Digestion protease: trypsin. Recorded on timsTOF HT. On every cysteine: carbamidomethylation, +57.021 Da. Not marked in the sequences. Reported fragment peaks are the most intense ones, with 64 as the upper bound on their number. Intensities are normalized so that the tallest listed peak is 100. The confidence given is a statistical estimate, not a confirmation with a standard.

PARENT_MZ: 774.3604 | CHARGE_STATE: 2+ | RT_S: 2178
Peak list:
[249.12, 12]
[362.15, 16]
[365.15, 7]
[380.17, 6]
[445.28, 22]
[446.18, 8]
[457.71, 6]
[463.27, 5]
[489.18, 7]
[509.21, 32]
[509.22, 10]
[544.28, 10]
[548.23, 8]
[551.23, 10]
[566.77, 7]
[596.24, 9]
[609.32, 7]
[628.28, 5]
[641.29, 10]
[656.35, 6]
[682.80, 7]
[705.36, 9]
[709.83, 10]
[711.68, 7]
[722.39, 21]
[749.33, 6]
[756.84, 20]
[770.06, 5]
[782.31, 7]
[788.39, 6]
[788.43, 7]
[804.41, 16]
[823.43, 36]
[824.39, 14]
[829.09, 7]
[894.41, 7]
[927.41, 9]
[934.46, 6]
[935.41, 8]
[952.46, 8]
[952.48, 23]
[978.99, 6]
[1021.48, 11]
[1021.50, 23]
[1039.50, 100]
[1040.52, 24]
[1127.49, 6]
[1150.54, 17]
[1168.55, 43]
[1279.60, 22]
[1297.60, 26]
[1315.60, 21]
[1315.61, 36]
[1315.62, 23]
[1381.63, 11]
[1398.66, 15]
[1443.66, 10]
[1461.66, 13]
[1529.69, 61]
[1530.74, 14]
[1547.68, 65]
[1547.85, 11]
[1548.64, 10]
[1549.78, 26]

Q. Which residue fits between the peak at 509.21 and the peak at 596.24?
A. A residue mass of 87.03, that of serine (S), matches the observed gap of 87.03.

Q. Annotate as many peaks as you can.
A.
445.28  y4
722.39  y6 +NY
823.43  y7 +T
952.48  y8 +Q[+0.9840]
1039.50  y9 +S
1168.55  y10 +E
1315.61  y11 +F
509.21  b4
596.24  b5 +S
705.36  y6-NH3
934.46  y8-H2O
1021.50  y9-H2O
1150.54  y10-H2O
1297.60  y11-H2O
1398.66  y12-H2O
362.15  b3-H2O
249.12  int. TF

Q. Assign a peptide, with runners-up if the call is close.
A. MTFESQ[+0.9840]TNYLNAK - high, 99%

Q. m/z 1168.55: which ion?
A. You are looking at y10 at m/z 1168.55, which corresponds to the last 10 residues (ESQTNYLNAK), charge 1+.